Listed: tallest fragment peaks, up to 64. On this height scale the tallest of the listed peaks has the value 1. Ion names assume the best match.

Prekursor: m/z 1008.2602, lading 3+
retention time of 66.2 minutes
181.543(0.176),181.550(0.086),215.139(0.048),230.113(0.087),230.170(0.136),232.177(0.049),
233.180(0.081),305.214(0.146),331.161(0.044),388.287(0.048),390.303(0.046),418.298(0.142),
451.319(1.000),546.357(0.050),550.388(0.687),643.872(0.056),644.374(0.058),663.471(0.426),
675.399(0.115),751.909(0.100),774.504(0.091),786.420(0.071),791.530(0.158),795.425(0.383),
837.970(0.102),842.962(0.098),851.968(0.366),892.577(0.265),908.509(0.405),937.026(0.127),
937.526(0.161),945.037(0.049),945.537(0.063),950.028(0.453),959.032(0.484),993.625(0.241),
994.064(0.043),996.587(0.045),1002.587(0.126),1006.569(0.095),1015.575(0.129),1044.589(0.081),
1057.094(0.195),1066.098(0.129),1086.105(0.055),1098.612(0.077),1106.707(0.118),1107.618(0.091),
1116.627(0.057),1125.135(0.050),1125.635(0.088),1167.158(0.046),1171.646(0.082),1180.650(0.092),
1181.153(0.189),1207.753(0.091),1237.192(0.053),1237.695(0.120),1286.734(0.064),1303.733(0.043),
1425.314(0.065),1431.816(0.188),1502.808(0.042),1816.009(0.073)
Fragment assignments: 451.319 = y1 +K(tmtpro), 550.388 = y2 +V, 663.471 = y3 +L, 791.530 = y4 +Q, 892.577 = y5 +T, 993.625 = y6 +T, 1106.707 = y7 +L, 1207.753 = y8 +T, 418.298 = b1 +(tmtpro)-L, 546.357 = b2 +Q, 675.399 = b3 +E, 1286.734 = b8, 643.872 = b8 2+, 1502.808 = b10 +SE, 751.909 = b10 2+, 795.425 = b11 2+ +S, 851.968 = b12 2+ +L, 1816.009 = b13 +L, 908.509 = b13 2+, 959.032 = b14 2+ +T, 1015.575 = b15 2+ +L, 1066.098 = b16 2+ +T, 1116.627 = b17 2+ +T, 1180.650 = b18 2+ +Q, 1237.192 = b19 2+ +L, 774.504 = y4-NH3, 786.420 = b11-H2O 2+, 842.962 = b12-H2O 2+, 950.028 = b14-H2O 2+, 1006.569 = b15-H2O 2+, 1057.094 = b16-H2O 2+, 1107.618 = b17-H2O 2+, 1171.646 = b18-H2O 2+, 390.303 = a1, 1002.587 = p-NH3 3+, 215.139 = int(LT), 230.113 = int(TQ), 331.161 = int(TTQ), 305.214 = cleaved tag, 644.374 = b8 2+ 13C, 1181.153 = b18 2+ 13C, 1237.695 = b19 2+ 13C
Rank 1: (tmtpro)-LQELNRVESESLLTLTTQLVK(tmtpro) - 0.99
Molecular formula: C121[13C]14H234N30[15N]4O42
Share of listed intensity explained: 81%
Cleavages seen: 15 of 20
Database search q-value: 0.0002
Species: Mus musculus
Order taken from the database: L4-E8, S9-E10

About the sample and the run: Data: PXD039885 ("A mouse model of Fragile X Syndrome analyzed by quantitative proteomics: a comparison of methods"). The origin of the sample is Mus musculus. Cryopulverized cerebellum lysed by sonication, DTT/CAA, SP3 cleanup and on-bead Trypsin/LysC digestion; TMTpro labeling and high pH reverse phase fractionation; EASY-nLC 1200, 50 cm EASY-Spray column, Orbitrap Eclipse with MS2, SPS-MS3 or RTS-MS3 acquisition. Recorded for this sample: material: cerebellum; tmt mix: wild type and Fmr1 knockout. The proteins were cleaved with trypsin. Precursors were fragmented using HCD; instrument: Orbitrap Eclipse.